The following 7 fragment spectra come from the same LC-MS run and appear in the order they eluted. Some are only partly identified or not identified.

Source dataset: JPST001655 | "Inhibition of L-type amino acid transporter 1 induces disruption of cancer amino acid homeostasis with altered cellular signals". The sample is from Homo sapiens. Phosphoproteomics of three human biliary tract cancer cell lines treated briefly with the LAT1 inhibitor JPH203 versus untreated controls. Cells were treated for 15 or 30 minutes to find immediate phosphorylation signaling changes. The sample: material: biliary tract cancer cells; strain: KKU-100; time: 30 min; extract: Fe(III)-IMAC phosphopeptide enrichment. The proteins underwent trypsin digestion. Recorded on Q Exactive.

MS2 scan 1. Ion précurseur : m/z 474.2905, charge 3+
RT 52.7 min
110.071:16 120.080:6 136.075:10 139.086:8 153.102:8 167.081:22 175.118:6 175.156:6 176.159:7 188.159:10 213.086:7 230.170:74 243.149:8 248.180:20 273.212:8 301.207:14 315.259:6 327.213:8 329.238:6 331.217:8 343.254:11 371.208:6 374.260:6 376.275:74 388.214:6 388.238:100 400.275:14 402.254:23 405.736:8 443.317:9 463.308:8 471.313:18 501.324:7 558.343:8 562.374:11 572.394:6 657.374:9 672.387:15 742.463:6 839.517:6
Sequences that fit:
  (tmt)-TGPPPIS(-h2o)PSK(tmt), more likely than not
  (tmt)-TGPPPISPS(-h2o)K(tmt), less likely
Same sequence; the site is what is uncertain.
Observed mass: 1419.850 Da
Peak identities, taking the likeliest candidate:
110.071:16 [?] 120.080:6 [?] 136.075:10 [?] 139.086:8 [?] 153.102:8 [?] 167.081:22 [?] 175.118:6 [?] 175.156:6 [?] 176.159:7 [?] 188.159:10 [?] 213.086:7 [?] 230.170:74 [tag ion] 243.149:8 [?] 248.180:20 [?] 273.212:8 [?] 301.207:14 [?] 315.259:6 [?] 327.213:8 [?] 329.238:6 [?] 331.217:8 [b1] 343.254:11 [?] 371.208:6 [?] 374.260:6 [?] 376.275:74 [y1] 388.214:6 [?] 388.238:100 [b2] 400.275:14 [?] 402.254:23 [?] 405.736:8 [?] 443.317:9 [?] 463.308:8 [y2] 471.313:18 [?] 501.324:7 [?] 558.343:8 [?] 562.374:11 [?] 572.394:6 [?] 657.374:9 [?] 672.387:15 [?] 742.463:6 [y5] 839.517:6 [y6]

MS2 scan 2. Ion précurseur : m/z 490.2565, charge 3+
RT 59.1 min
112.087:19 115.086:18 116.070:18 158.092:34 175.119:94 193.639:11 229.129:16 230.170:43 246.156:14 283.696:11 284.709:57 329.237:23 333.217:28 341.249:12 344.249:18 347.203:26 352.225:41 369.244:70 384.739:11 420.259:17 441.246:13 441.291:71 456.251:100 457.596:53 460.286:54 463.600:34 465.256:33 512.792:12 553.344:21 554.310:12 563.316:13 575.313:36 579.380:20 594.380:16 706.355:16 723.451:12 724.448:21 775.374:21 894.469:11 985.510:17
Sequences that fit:
  (tmt)-RPLS(ph)MDLTAR, almost certain
Modifications: a TMT 6/10/11-plex tag on the N-terminus and phosphorylation on S4
Share of listed intensity explained: 54%
Backbone bonds with an ion: 7 of 9
Observed mass: 1467.748 Da
Order not fixed by the main ion series: P2-S4
Peak identities:
112.087:19 [imm(R-NH3)] 115.086:18 [?] 116.070:18 [?] 158.092:34 [y1-NH3] 175.119:94 [y1] 193.639:11 [b1(2+)] 229.129:16 [y2-NH3] 230.170:43 [tag ion] 246.156:14 [y2] 283.696:11 [?] 284.709:57 [?] 329.237:23 [?] 333.217:28 [b4-H3PO4(2+)] 341.249:12 [?] 344.249:18 [?] 347.203:26 [y3] 352.225:41 [?] 369.244:70 [?] 384.739:11 [?] 420.259:17 [?] 441.246:13 [?] 441.291:71 [?] 456.251:100 [b6-H3PO4(2+)] 457.596:53 [precursor-H3PO4(3+)] 460.286:54 [y4] 463.600:34 [?] 465.256:33 [?] 512.792:12 [b7-H3PO4(2+)] 553.344:21 [?] 554.310:12 [?] 563.316:13 [b8-H3PO4(2+)] 575.313:36 [y5] 579.380:20 [b3-NH3] 594.380:16 [?] 706.355:16 [y6] 723.451:12 [?] 724.448:21 [?] 775.374:21 [y7-H3PO4] 894.469:11 [?] 985.510:17 [y9-H3PO4]

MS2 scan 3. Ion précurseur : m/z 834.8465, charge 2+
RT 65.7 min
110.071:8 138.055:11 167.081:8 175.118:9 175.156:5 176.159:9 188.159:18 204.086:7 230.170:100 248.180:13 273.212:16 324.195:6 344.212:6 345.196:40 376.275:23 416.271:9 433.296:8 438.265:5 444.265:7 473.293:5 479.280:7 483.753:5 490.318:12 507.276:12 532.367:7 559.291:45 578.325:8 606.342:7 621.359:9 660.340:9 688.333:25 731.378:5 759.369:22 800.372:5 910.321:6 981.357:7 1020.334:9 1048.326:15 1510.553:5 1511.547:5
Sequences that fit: not identified
Observed mass: 1667.678 Da

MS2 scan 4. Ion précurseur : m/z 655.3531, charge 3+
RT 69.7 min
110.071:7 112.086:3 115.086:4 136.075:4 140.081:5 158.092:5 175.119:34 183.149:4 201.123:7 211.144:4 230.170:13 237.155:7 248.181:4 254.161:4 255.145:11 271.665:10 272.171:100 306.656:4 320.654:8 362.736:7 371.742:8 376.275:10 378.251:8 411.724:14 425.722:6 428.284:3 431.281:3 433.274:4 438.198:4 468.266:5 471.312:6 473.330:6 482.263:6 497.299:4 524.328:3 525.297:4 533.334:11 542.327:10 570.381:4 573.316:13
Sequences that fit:
  (tmt)-SRS(ph)PLLVTVVESDPR, highly likely
Modifications: a TMT 6/10/11-plex tag on the N-terminus and phosphorylation on S3
Share of listed intensity explained: 69%
Backbone bonds with an ion: 6 of 14
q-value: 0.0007
Observed mass: 1963.037 Da
Order not fixed by the main ion series: S1-R2, P4-L5, V7-D13
Peak identities:
110.071:7 [?] 112.086:3 [imm(R-NH3)] 115.086:4 [?] 136.075:4 [?] 140.081:5 [?] 158.092:5 [y1-NH3] 175.119:34 [y1] 183.149:4 [internal PL-CO] 201.123:7 [internal VT] 211.144:4 [internal PL] 230.170:13 [tag ion] 237.155:7 [b2(2+)] 248.181:4 [?] 254.161:4 [y2-H2O] 255.145:11 [y2-NH3] 271.665:10 [b3-H3PO4(2+)] 272.171:100 [y2] 306.656:4 [?] 320.654:8 [b3(2+)] 362.736:7 [?] 371.742:8 [?] 376.275:10 [?] 378.251:8 [?] 411.724:14 [?] 425.722:6 [b5(2+)] 428.284:3 [?] 431.281:3 [?] 433.274:4 [b6-H3PO4(2+)] 438.198:4 [?] 468.266:5 [?] 471.312:6 [?] 473.330:6 [?] 482.263:6 [b6(2+)] 497.299:4 [?] 524.328:3 [?] 525.297:4 [?] 533.334:11 [b8-H3PO4(2+)] 542.327:10 [b3-H3PO4] 570.381:4 [?] 573.316:13 [b8-H2O(2+)]

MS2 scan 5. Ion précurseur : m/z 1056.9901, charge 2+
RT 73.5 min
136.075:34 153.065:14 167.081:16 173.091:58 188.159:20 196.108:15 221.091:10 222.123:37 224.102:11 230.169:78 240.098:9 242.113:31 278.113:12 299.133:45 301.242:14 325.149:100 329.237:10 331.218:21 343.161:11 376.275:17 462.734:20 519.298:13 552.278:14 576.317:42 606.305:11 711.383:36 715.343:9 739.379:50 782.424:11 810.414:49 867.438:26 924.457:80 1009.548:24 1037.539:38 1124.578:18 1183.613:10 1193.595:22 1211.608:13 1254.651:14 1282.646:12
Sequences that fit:
  (tmt)-TTSGYAGGLSSAYGGLTS(ph)PG, highly likely
Modifications: a TMT 6/10/11-plex tag on the N-terminus and phosphorylation on S18
Share of listed intensity explained: 66%
Backbone bonds with an ion: 12 of 19
Observed mass: 2111.966 Da
Order not fixed by the main ion series: T2-S3, Y13-S18, P19-G20
Peak identities:
136.075:34 [imm(Y)] 153.065:14 [?] 167.081:16 [?] 173.091:58 [y2] 188.159:20 [?] 196.108:15 [?] 221.091:10 [internal GY] 222.123:37 [?] 224.102:11 [?] 230.169:78 [tag ion] 240.098:9 [?] 242.113:31 [y3-H3PO4] 278.113:12 [internal YGG] 299.133:45 [?] 301.242:14 [?] 325.149:100 [?] 329.237:10 [?] 331.218:21 [b1] 343.161:11 [y4-H3PO4] 376.275:17 [?] 462.734:20 [?] 519.298:13 [b3] 552.278:14 [?] 576.317:42 [b4] 606.305:11 [?] 711.383:36 [a5] 715.343:9 [?] 739.379:50 [b5] 782.424:11 [a6] 810.414:49 [b6] 867.438:26 [b7] 924.457:80 [b8] 1009.548:24 [a9] 1037.539:38 [b9] 1124.578:18 [b10] 1183.613:10 [a11] 1193.595:22 [b11-H2O] 1211.608:13 [b11] 1254.651:14 [a12] 1282.646:12 [b12]

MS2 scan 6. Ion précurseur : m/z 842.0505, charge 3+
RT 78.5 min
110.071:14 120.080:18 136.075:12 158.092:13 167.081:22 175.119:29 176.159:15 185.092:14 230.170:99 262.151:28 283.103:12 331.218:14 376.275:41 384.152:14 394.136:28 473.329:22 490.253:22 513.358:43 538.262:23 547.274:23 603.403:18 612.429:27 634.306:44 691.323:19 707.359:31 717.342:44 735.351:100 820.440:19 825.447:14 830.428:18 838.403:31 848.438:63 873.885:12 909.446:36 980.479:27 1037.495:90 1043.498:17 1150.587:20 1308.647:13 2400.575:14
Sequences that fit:
  (tmt)-MEGSTISS(ph)NGTLGAASNVFESR, more likely than not
  (tmt)-MEGSTIS(ph)SNGTLGAASNVFESR, less likely
Same sequence; the site is what is uncertain.
Observed mass: 2523.130 Da
Peak identities, taking the likeliest candidate:
110.071:14 [?] 120.080:18 [imm(F)] 136.075:12 [?] 158.092:13 [y1-NH3] 167.081:22 [?] 175.119:29 [y1] 176.159:15 [?] 185.092:14 [?] 230.170:99 [tag ion] 262.151:28 [y2] 283.103:12 [?] 331.218:14 [?] 376.275:41 [?] 384.152:14 [?] 394.136:28 [?] 473.329:22 [?] 490.253:22 [b2] 513.358:43 [?] 538.262:23 [y4] 547.274:23 [b3] 603.403:18 [?] 612.429:27 [?] 634.306:44 [b4] 691.323:19 [?] 707.359:31 [a5] 717.342:44 [b5-H2O] 735.351:100 [b5] 820.440:19 [a6] 825.447:14 [?] 830.428:18 [b6-H2O] 838.403:31 [y7] 848.438:63 [b6] 873.885:12 [?] 909.446:36 [y8] 980.479:27 [y9] 1037.495:90 [y10] 1043.498:17 [?] 1150.587:20 [y11] 1308.647:13 [y13] 2400.575:14 [?]

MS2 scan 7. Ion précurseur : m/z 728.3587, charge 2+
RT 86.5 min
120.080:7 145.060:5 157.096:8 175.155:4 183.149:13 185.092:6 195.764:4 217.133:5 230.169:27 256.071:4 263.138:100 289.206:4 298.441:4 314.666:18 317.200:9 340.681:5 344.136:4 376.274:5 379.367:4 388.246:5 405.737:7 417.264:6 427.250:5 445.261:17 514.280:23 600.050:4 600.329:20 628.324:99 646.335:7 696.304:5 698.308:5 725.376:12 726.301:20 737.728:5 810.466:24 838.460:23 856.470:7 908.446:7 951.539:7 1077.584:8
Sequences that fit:
  (tmt)-SQS(ph)NPILGSPF, almost certain
Modifications: a TMT 6/10/11-plex tag on the N-terminus and phosphorylation on S3
Share of listed intensity explained: 69%
Backbone bonds with an ion: 4 of 10
Observed mass: 1454.703 Da
Order not fixed by the main ion series: S3-N4, P5-S9, P10-F11
Peak identities:
120.080:7 [imm(F)] 145.060:5 [internal GS] 157.096:8 [internal SP-CO] 175.155:4 [?] 183.149:13 [?] 185.092:6 [internal SP] 195.764:4 [?] 217.133:5 [?] 230.169:27 [tag ion] 256.071:4 [?] 263.138:100 [y2] 289.206:4 [a1] 298.441:4 [?] 314.666:18 [?] 317.200:9 [b1] 340.681:5 [?] 344.136:4 [?] 376.274:5 [?] 379.367:4 [?] 388.246:5 [?] 405.737:7 [?] 417.264:6 [a2] 427.250:5 [b2-H2O] 445.261:17 [b2] 514.280:23 [b3-H3PO4] 600.050:4 [?] 600.329:20 [?] 628.324:99 [b4-H3PO4] 646.335:7 [?] 696.304:5 [?] 698.308:5 [a4] 725.376:12 [b5-H3PO4] 726.301:20 [b4] 737.728:5 [?] 810.466:24 [?] 838.460:23 [b6-H3PO4] 856.470:7 [?] 908.446:7 [?] 951.539:7 [b7-H3PO4] 1077.584:8 [?]